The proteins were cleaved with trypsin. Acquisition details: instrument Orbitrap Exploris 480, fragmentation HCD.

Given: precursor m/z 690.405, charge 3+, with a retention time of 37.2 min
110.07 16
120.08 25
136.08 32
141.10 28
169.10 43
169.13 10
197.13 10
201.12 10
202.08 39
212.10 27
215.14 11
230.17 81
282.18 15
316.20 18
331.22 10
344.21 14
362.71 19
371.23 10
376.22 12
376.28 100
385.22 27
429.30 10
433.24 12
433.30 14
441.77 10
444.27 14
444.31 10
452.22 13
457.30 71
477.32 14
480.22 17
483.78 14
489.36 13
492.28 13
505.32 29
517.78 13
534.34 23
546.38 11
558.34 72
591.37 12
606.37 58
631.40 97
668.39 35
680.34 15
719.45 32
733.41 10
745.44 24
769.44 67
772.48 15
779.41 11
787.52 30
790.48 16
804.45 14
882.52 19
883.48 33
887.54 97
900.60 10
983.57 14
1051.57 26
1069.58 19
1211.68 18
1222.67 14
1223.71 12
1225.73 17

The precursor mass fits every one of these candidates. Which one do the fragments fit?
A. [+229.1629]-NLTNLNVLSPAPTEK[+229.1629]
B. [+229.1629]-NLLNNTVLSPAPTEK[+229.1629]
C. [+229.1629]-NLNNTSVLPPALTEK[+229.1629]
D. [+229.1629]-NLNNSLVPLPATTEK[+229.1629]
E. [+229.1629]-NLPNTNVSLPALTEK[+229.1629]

E
Matched b and y ions per candidate: 6 for A, 5 for B, 9 for C, 5 for D and 13 for E.

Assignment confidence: firm, 99%
Assigned peaks: y(1) (376.28) | y(6) (887.54) | whole tag (230.17) | b(2) (457.30) | b(5) (769.44) | y(3) (606.37) | b(4) (668.39) | b(6) (883.48) | y(4) (719.45) | y(2) (505.32) | b(8)-H2O (1051.57) | b(8) (1069.58) | y(5) (790.48) | y(5)-H2O (772.48) | internal LPA (282.18) | b(1) (344.21) | y(6)²⁺ (444.27) | a(2) (429.30)